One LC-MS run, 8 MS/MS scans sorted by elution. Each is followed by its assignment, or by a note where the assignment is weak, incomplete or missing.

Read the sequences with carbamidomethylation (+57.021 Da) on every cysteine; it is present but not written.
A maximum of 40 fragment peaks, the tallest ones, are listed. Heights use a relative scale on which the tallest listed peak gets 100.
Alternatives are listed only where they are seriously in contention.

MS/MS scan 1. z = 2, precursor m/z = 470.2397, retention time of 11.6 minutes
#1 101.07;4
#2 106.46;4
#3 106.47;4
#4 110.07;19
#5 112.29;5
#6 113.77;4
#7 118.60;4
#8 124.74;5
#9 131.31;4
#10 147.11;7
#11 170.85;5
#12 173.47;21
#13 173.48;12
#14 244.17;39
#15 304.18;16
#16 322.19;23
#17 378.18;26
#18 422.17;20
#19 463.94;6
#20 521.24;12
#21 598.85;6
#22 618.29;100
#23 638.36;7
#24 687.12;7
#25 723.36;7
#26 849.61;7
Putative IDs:
1. ALHPVCDK (confidence 95%)
Peak annotations:
ion	m/z
y(5)+	618.29
y(6)++	378.18
b(3)+	322.19
y(3)+	422.17
imm(H)	110.07
b(3)-H2O+	304.18
y(4)+	521.24
y(1)+	147.11

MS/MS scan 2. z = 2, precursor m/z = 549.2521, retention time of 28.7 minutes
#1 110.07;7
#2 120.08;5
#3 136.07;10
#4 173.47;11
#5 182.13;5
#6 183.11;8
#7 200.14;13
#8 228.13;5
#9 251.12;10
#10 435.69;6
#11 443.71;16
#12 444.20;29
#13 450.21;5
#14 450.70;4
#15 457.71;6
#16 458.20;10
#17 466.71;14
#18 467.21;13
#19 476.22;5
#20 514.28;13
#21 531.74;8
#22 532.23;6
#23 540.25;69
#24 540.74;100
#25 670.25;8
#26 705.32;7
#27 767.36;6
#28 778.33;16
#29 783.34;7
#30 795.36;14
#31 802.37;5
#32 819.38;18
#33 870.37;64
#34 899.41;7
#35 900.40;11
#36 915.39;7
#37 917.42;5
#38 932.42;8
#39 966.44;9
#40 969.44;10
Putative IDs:
1. MFNADIDGSK (confidence 35%)
2. anything else (confidence 65%)
Peak annotations:
ion	m/z
prec-NH3++	540.74
prec-H2O++	540.25
y(8)+	819.38
a(2)+	251.12
y(9)+	966.44
y(8)-NH3+	802.37
imm(F)	120.08

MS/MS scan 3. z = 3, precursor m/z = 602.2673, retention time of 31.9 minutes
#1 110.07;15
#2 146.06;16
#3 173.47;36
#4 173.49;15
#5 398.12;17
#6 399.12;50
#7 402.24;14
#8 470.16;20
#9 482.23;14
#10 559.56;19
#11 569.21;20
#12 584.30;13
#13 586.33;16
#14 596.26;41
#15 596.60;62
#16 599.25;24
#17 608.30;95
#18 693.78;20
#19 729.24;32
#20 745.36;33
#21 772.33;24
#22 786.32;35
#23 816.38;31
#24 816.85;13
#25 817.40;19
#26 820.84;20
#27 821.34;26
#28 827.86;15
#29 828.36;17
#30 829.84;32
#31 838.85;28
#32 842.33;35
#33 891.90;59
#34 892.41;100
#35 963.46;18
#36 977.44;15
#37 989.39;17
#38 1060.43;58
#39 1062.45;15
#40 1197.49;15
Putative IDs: not identified

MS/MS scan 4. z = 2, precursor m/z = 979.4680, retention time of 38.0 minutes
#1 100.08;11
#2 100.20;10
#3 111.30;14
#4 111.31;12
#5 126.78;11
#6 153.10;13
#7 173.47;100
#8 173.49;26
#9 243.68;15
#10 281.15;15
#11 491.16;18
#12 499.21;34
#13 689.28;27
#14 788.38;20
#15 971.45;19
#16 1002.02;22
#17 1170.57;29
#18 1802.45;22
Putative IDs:
1. (ac)-SSNCVVVHNISNEVTEK (confidence 60%)
2. anything else (confidence 40%)
Peak annotations:
ion	m/z
y(10)+	1170.57
b(6)+	689.28
y(7)-H2O+	788.38
b(4)+	491.16

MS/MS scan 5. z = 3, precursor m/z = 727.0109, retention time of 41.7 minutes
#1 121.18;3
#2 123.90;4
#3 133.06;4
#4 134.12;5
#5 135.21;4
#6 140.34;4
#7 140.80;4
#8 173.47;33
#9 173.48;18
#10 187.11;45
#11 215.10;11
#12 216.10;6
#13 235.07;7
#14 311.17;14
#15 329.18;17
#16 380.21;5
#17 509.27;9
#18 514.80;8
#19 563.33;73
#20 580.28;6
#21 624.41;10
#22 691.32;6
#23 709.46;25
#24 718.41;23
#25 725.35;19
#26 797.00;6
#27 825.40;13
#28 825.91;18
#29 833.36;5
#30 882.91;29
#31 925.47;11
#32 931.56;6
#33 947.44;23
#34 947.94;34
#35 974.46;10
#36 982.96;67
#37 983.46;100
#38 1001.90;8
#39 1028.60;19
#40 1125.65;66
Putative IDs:
1. DVAEDNRPELDSITDFSQK (confidence 90%)
Peak annotations:
ion	m/z
y(17)++ isotope	983.46
y(17)++	982.96
a(2)+	187.11
y(16)++ isotope	947.94
y(15)++	882.91
y(16)++	947.44
y(6)+	725.35
y(14)++ isotope	825.91
y(14)++	825.40
b(2)+	215.10
y(8)+	925.47
y(17)-NH3++	974.46
y(4)+	509.27

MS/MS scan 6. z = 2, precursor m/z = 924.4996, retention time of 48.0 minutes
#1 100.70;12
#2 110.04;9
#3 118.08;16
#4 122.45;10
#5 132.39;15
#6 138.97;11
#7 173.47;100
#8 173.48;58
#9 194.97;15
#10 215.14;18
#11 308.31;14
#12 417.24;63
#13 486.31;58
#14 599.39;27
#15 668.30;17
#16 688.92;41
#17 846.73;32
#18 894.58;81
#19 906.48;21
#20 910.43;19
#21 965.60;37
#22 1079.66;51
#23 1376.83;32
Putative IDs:
1. GQNGDPSLNAPVVLPTLR (confidence 90%)
Peak annotations:
ion	m/z
y(8)+	894.58
y(4)+	486.31
y(10)+	1079.66
y(13)++	688.92
y(13)+	1376.83
y(5)+	599.39

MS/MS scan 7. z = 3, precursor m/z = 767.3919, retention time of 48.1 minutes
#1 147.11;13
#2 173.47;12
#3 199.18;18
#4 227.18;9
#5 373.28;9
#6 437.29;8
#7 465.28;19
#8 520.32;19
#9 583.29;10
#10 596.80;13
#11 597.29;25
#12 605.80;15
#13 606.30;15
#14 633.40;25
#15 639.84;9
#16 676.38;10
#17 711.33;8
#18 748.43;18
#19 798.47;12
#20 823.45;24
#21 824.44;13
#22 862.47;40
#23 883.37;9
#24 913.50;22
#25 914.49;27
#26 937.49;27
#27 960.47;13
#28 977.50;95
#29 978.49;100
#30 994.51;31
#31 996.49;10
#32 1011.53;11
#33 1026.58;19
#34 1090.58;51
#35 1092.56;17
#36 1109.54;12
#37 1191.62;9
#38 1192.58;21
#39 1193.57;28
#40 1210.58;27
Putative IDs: no confident match
A peptide near this m/z would explain some peaks: IITHPNFNGNTLDNDIM(ox)LIK, charge 3, m/z 767.06; its peaks: y(1)+ 147.11, b(2)+ 227.18, y(3)+ 373.28, b(4)+ 465.28, y(4)+ 520.32, y(5)+ 633.40, b(6)+ 676.38, y(6)+ 748.43, b(7)+ 823.45, y(7)+ 862.47, b(8)+ 937.49, y(8)+ 977.50, b(9)+ 994.51, y(9)+ 1090.58

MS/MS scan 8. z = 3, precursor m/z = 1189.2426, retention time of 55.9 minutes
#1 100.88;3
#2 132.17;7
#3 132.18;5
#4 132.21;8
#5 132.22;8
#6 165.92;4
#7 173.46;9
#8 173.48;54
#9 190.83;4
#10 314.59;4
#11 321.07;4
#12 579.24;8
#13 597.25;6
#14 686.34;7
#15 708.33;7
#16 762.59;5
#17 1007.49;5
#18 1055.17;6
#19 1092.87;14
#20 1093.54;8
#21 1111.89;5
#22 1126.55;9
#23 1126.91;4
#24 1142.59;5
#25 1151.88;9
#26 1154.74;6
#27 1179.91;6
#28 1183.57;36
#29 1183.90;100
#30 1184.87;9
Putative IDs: no confident match

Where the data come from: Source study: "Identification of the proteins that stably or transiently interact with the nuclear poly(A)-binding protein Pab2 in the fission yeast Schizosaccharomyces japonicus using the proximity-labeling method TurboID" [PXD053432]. Species of origin: Schizosaccharomyces japonicus. Experimental condition: material: vegetative cells; genotype: Pab2-TurboID fusion; treatment: bait: Pab2-TurboID proximity labeling; extract: streptavidin enrichment of biotinylated proteins. The proteins had been digested by trypsin. Fragmentation by HCD; spectra measured on Orbitrap Fusion.